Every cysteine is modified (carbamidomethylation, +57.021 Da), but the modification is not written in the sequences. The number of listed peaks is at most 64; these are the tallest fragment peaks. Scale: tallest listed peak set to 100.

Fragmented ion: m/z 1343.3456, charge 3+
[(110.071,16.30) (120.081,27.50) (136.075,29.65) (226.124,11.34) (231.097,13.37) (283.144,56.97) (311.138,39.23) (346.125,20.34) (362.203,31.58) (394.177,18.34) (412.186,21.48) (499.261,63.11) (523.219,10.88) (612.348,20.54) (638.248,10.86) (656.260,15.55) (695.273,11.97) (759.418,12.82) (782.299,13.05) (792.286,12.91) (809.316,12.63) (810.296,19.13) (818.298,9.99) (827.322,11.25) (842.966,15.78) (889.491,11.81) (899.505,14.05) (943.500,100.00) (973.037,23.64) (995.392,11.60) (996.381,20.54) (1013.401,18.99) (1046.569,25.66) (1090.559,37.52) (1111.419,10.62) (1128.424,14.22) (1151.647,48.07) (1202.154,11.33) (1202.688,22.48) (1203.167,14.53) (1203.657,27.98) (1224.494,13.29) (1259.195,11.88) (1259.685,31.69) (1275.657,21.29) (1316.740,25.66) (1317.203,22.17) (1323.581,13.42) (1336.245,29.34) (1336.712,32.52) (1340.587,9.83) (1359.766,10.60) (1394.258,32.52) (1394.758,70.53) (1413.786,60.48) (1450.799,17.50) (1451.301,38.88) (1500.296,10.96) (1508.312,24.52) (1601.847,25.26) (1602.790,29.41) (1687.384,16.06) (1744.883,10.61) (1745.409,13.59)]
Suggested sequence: FYTEDGNWDLVGNNTPIFFIRDPILFPSFIHSQK (prob. 0.99)
Modified residues: none | Elemental formula: C191H271N45O52 | Calculated mass: 4026.9945 Da | Matched intensity: 76% | Protein's organism: Homo sapiens | Neutral mass: 4027.015 Da
Annotated peaks: y3 (362.203) | y4 (499.261) | y5 (612.348) | y6 (759.418) | y8 (943.500) | y9 (1090.559) | y10 (1203.657) | y11 (1316.740) | y12 (1413.786) | y14^2+ (842.966) | y15^2+ (899.505) | y16^2+ (973.037) | y17^2+ (1046.569) | y19^2+ (1151.647) | y20^2+ (1202.154) | y21^2+ (1259.195) | y24^2+ (1394.258) | y25^2+ (1450.799) | y26^2+ (1508.312) | b2 (311.138) | b3 (412.186) | b5 (656.260) | b7 (827.322) | b8 (1013.401) | b9 (1128.424) | b11 (1340.587) | b3-H2O (394.177) | b4-H2O (523.219) | b5-H2O (638.248) | b6-H2O (695.273) | b7-H2O (809.316) | b7-NH3 (810.296) | b8-H2O (995.392) | b8-NH3 (996.381) | b9-NH3 (1111.419) | b10-NH3 (1224.494) | a2 (283.144) | int TE (231.097) | int TED (346.125) | immonium H (110.071) | immonium F (120.081) | immonium Y (136.075) | y24^2+ M+1 (1394.758) | y25^2+ M+1 (1451.301)

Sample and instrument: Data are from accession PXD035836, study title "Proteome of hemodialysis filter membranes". The origin of the sample is Homo sapiens. Cleaved with trypsin. Note that fragmentation was by HCD.